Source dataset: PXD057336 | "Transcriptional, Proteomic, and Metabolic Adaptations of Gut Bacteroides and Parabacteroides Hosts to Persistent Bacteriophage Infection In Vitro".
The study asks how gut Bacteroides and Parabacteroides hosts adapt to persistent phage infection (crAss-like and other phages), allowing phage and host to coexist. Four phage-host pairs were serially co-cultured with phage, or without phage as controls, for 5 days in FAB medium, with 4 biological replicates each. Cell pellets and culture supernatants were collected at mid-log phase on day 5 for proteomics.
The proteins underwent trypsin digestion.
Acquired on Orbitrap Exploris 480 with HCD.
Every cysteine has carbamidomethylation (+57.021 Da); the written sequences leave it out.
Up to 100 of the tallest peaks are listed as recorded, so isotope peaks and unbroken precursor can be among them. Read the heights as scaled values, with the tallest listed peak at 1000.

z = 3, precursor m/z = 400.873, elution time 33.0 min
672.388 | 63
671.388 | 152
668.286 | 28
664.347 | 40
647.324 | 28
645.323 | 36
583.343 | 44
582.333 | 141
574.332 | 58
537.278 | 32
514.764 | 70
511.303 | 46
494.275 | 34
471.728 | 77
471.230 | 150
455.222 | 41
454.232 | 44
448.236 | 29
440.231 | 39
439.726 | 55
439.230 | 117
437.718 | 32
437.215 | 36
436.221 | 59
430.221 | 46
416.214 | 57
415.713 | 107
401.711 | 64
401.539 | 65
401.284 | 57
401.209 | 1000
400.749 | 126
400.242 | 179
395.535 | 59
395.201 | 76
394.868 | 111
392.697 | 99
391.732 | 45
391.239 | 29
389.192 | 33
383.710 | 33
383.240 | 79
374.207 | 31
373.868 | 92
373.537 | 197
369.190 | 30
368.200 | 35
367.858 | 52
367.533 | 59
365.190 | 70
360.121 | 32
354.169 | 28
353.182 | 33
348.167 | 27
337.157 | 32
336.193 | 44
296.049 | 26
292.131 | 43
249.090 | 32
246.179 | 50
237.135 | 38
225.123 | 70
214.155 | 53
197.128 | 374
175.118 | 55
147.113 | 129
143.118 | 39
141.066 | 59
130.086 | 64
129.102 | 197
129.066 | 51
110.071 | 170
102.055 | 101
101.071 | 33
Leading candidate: QLETM(+15.99)AQHVK 0.99
Mods: oxidation on M5 | Formula: C50H85N15O17S | Backbone bonds with an ion: 7 of 9 | Measured neutral mass: 1199.597 Da
Identified fragments: y(1)-H2O = 129.102; immonium H = 110.071; y(8)-H2O^2 = 471.230; y(5) = 582.333; y(1) = 147.113; prec-H2O^3 = 394.868; y(7)^2 = 415.713; immonium E = 102.055; y(3) = 383.240; y(8)-H2O^2+i = 471.728; prec-H2O^3+i = 395.201; b(2)-NH3 = 225.123; y(6)^2 = 365.190; y(1)-NH3 = 130.086; prec-H2O^3+2i = 395.535; y(7)^2+i = 416.214; a(2) = 214.155; y(2) = 246.179; y(4) = 511.303; b(4)-H2O = 454.232; y(4)-NH3 = 494.275; a(1) = 101.071; b(3)-H2O = 353.182; b(3)-NH3 = 354.169